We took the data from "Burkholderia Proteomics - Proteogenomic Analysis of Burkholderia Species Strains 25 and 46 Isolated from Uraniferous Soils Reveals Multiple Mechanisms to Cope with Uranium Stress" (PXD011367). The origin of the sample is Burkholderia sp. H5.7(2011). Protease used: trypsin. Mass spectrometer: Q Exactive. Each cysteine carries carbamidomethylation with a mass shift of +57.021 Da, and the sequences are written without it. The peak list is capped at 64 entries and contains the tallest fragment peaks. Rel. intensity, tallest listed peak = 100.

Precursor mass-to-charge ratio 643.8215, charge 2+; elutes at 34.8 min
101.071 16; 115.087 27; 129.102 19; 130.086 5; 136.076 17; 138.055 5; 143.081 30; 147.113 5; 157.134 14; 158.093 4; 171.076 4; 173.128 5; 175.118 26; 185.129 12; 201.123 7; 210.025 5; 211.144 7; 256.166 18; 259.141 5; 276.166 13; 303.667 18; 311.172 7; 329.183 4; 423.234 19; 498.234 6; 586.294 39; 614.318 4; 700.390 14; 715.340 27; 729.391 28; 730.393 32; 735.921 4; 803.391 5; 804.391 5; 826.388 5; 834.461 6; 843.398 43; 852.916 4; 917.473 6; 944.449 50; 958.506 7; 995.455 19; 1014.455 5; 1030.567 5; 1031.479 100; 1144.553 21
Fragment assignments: Q immonium (101.071), a2 (115.087), Y immonium (136.076), b2 (143.081), internal AL-CO (157.134), y1-NH3 (158.093), internal LS-CO (173.128), y1 (175.118), internal AL (185.129), internal LS (201.123), b3 (256.166), y2-NH3 (259.141), y2 (276.166), y3 (423.234), y4 (586.294), y5 (715.340), y6 (843.398), y7 (944.449), y8-NH3 (1014.455), y8 (1031.479), y9 (1144.553)
Peptide: AALSTQEYFTR [0.99]
PTMs: none | Theoretical neutral mass: 1285.6303 Da | Precursor error: -1.4 ppm | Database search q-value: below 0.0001 | From protein: Bifunctional glutamine synthetase adenylyltransferase/adenylyl-removing enzyme (glnE, A0ABD6PXC0) | Position in protein: 171-181 | Precursor neutral mass: 1285.628 Da | Order not fixed by the main ion series: none